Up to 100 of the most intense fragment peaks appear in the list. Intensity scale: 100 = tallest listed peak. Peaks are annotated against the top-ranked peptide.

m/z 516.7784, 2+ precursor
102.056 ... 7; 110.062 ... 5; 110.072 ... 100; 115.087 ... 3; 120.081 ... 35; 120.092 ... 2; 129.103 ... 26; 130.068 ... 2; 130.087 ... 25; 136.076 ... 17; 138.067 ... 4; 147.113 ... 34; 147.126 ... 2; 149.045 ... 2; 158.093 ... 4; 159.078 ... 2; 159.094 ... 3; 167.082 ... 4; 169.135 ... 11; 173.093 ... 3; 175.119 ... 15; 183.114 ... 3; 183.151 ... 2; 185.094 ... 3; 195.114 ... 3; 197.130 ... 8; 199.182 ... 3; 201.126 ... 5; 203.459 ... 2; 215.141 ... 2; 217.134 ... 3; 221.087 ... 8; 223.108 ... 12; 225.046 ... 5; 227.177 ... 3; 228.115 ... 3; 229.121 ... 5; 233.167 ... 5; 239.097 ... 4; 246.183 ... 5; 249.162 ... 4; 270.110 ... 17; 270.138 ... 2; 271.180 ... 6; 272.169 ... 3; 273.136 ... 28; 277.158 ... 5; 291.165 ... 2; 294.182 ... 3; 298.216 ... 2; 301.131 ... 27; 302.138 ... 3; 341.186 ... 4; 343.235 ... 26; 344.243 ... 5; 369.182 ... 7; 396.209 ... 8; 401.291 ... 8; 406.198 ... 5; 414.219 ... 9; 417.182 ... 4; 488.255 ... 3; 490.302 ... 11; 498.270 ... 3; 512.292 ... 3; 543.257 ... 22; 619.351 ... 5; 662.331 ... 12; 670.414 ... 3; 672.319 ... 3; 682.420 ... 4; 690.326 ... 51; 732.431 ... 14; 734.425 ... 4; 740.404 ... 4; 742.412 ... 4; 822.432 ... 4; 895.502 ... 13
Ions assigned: 110.072: imm. H, 690.326: b5, 120.081: imm. F, 147.113: y1, 273.136: a2, 301.131: b2, 129.103: y1-H2O, 343.235: y3, 130.087: y1-NH3, 543.257: b4, 136.076: imm. Y, 732.431: y6, 895.502: y7, 662.331: a5, 169.135: PV-CO internal, 490.302: y4, 414.219: b3, 197.130: PV internal, 396.209: b3-H2O, 102.056: imm. E, 277.158: YI internal, 619.351: y5, 246.183: y2, 406.198: YIE internal, 249.162: YI-CO internal, 672.319: b5-H2O
First choice: HYIEFPVK
ID confidence: high, 90%
Calculated monoisotopic mass: 1031.5440 Da; Error: -1.7 ppm; Backbone bonds with an ion: 7 of 7; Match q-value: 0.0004; Protein's organism: Saccharomyces cerevisiae; Residues whose order the peaks leave open: none

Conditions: The sample was prepared from Saccharomyces cerevisiae. The sample: material: mitochondria; genotype: wild type; method: Orbitrap Exploris 480, DDA positive mode. The protease used was trypsin. MS/MS fragmentation: HCD.